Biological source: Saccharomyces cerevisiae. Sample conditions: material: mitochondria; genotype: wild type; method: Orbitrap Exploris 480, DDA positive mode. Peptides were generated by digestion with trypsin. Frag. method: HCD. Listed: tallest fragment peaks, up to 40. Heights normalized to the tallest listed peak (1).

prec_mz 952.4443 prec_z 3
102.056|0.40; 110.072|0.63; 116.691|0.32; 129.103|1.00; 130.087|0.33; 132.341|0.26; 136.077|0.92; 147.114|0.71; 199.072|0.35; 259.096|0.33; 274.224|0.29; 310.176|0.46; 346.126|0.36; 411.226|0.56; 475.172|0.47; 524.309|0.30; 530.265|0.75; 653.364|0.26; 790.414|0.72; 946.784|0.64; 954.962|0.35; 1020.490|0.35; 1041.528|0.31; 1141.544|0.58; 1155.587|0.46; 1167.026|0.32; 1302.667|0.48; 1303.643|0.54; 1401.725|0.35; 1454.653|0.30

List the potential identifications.
ESEEVDKMYDEVVFDHLHEITYK
How sure: firm, 99%
Other contenders: none found

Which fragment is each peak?
y(1) = 147.114 | y(2) = 310.176 | y(3) = 411.226 | y(4) = 524.309 | y(5) = 653.364 | y(6) = 790.414 | y(9) = 1155.587 | y(10) = 1302.667 | y(11) = 1401.725 | y(18)(2+) = 1141.544 | b(3) = 346.126 | b(4) = 475.172 | y(1)-H2O = 129.103 | y(1)-NH3 = 130.087 | b(2)-H2O = 199.072 | a(1) = 102.056 | precursor-NH3(3+) = 946.784 | internal EE = 259.096 | immonium H = 110.072 | immonium Y = 136.077

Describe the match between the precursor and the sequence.
The calculated m/z equals 952.4409; accordingly, the error equals +3.6 ppm.